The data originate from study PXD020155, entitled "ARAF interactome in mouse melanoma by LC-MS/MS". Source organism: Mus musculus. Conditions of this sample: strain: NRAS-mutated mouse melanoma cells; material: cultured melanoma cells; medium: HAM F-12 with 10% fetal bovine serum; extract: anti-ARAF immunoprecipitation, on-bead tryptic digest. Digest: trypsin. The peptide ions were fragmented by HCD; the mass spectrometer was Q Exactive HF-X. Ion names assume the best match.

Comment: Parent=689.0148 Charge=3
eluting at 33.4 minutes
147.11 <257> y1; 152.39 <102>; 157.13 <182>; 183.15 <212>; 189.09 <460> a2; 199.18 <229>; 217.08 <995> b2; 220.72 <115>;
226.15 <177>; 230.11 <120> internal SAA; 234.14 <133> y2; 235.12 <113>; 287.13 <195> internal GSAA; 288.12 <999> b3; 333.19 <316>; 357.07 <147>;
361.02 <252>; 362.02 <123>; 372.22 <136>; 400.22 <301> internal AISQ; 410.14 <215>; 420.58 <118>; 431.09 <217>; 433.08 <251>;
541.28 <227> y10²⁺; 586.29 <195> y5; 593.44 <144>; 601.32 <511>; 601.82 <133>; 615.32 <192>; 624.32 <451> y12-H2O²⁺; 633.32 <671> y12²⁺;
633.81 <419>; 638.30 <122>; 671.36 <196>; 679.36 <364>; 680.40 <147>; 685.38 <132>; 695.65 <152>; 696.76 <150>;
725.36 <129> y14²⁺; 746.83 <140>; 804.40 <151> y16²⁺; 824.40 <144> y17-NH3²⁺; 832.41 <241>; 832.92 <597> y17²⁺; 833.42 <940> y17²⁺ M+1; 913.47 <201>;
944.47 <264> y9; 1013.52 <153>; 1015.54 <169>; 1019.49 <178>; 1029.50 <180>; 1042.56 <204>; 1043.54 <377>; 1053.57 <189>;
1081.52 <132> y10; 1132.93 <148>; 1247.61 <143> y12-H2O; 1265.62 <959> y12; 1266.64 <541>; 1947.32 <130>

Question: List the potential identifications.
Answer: {"SEALGSAALPSHSSAISQHSK": "99%"}

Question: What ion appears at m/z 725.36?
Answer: The ion observed at m/z 725.36 is y14²⁺. It represents the last 14 residues (ALPSHSSAISQHSK), charge 2+.

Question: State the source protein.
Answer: Alpha-ketoglutarate dehydrogenase component 4 (Kgd4, Q9CQX8), residues 36 to 56; the same sequence is also encoded elsewhere (other genes: 1).